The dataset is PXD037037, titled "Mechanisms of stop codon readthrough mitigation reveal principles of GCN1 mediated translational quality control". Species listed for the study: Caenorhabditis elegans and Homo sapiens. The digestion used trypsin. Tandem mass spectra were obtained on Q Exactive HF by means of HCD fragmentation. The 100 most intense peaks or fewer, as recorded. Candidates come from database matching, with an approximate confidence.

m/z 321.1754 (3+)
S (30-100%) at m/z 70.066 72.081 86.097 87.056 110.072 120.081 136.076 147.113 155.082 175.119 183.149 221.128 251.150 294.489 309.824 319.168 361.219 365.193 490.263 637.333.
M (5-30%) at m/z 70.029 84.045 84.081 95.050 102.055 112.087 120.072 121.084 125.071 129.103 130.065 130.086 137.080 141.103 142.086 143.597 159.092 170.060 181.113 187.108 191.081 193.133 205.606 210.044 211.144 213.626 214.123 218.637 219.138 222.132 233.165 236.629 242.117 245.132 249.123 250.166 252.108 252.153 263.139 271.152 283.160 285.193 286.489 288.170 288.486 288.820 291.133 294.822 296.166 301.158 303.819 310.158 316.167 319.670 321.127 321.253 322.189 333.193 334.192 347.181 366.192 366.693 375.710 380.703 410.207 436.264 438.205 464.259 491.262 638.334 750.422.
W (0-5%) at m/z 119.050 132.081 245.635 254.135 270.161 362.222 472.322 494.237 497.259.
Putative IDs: {"NPLFEK(+58.01)R": "70%"}
Ions assigned: 175.119 (y1), 361.219 (y2), 181.113 (y2^2), 490.263 (y3), 637.333 (y4), 319.168 (y4^2), 750.422 (y5), 375.710 (y5^2), 283.160 (y6^3), 236.629 (y3-H2O^2), 87.056 (a1), 70.066 (immonium P), 84.045 (immonium E-H2O), 86.097 (immonium L/I), 102.055 (immonium E), 112.087 (immonium R-NH3), 120.081 (immonium F), 121.084 (immonium F M+1), 319.670 (y4^2 M+1), 362.222 (y2 M+1), 491.262 (y3 M+1), 638.334 (y4 M+1)